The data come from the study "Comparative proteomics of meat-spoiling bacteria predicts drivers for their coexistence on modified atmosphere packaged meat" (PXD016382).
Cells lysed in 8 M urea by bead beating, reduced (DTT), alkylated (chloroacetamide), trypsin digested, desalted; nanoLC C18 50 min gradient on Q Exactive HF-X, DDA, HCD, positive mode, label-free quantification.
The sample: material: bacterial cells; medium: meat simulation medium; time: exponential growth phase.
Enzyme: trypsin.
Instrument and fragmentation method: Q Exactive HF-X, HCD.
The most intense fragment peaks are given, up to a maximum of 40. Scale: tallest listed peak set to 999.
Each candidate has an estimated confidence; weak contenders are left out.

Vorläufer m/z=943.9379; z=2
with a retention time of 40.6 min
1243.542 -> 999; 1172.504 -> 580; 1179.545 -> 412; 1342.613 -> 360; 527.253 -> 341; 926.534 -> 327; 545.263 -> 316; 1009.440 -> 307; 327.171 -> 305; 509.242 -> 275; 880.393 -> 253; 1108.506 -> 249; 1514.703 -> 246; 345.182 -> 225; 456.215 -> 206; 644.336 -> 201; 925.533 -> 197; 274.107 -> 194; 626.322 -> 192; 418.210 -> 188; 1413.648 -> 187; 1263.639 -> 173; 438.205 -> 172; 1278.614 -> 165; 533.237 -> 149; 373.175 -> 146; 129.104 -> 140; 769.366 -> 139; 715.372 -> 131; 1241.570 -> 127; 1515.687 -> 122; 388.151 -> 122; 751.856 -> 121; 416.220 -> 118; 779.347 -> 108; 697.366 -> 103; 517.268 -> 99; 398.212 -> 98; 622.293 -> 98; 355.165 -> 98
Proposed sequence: ESGVTAVAYETM[+15.9949]VDNER
Certainty: very strong, 99%
Also possible: none
Calculated monoisotopic mass: 1885.8364 Da; Mass error: +13.2 ppm; Share of listed intensity explained: 72%; Organism: Carnobacterium divergens; Precursor neutral mass: 1885.861 Da
Peaks accounted for:
1243.542 -> 999 (y10); 1172.504 -> 580 (y9); 1179.545 -> 412 (y10-CH4SO); 1342.613 -> 360 (y11); 527.253 -> 341 (b6-H2O); 926.534 -> 327 (none); 545.263 -> 316 (b6); 1009.440 -> 307 (y8); 327.171 -> 305 (none); 509.242 -> 275 (none); 880.393 -> 253 (y7); 1108.506 -> 249 (y9-CH4SO); 1514.703 -> 246 (y13); 345.182 -> 225 (a4); 456.215 -> 206 (b5-H2O); 644.336 -> 201 (b7); 925.533 -> 197 (none); 274.107 -> 194 (b3); 626.322 -> 192 (b7-H2O); 418.210 -> 188 (y3); 1413.648 -> 187 (y12); 1263.639 -> 173 (none); 438.205 -> 172 (none); 1278.614 -> 165 (y11-CH4SO); 533.237 -> 149 (y4); 373.175 -> 146 (b4); 129.104 -> 140 (none); 769.366 -> 139 (none); 715.372 -> 131 (b8); 1241.570 -> 127 (none); 1515.687 -> 122 (none); 388.151 -> 122 (none); 751.856 -> 121 (none); 416.220 -> 118 (none); 779.347 -> 108 (y6); 697.366 -> 103 (b8-H2O); 517.268 -> 99 (a6); 398.212 -> 98 (none); 622.293 -> 98 (none); 355.165 -> 98 (b4-H2O)